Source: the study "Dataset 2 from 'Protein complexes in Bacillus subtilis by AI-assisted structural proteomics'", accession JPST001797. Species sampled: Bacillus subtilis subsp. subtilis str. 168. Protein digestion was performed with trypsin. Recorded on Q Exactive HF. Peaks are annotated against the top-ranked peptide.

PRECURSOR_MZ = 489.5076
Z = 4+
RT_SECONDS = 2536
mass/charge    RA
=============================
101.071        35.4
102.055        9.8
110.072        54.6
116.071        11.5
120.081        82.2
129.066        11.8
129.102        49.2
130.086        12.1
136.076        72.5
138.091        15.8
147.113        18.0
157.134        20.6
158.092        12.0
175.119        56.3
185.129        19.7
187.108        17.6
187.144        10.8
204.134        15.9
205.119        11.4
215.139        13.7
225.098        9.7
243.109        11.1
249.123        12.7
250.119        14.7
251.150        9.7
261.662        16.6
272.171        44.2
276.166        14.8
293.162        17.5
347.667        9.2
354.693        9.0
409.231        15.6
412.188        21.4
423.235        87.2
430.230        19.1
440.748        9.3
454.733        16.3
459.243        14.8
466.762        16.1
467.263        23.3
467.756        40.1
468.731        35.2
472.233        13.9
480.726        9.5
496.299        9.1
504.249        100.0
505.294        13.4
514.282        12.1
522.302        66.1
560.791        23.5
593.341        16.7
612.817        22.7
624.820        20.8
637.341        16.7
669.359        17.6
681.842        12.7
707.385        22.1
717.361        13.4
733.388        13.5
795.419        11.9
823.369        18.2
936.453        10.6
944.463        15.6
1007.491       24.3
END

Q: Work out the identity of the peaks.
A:
mz,ion
175.119,y1
276.166,y2
423.235,y3
522.302,y4
593.341,y5
707.385,y6
251.150,b2
347.667,b6++
823.369,b7
412.188,b7++
936.453,b8
468.731,b8++
1007.491,b9
504.249,b9++
560.791,b10++
624.820,b11++
681.842,b12++
717.361,b13++
158.092,y1-NH3
157.134,internal-IA-CO
185.129,internal-IA
243.109,internal-QN
249.123,internal-FT
101.071,imm(Q)
102.055,imm(E)
110.072,imm(H)
120.081,imm(F)

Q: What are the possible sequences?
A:
- IHRGDDEIAIQNAVFTR 0.99

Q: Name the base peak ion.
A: m/z 504.249: b9++, the first 9 residues (IHRGDDEIA), charge 2+.

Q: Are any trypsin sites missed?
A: n = 1; after R3.

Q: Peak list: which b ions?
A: b2, b6, b7, b8, b9, b10, b11, b12 and b13.

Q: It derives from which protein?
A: Probable tartrate dehydrogenase/decarboxylase (ycsA, P42958), residues 146 to 162.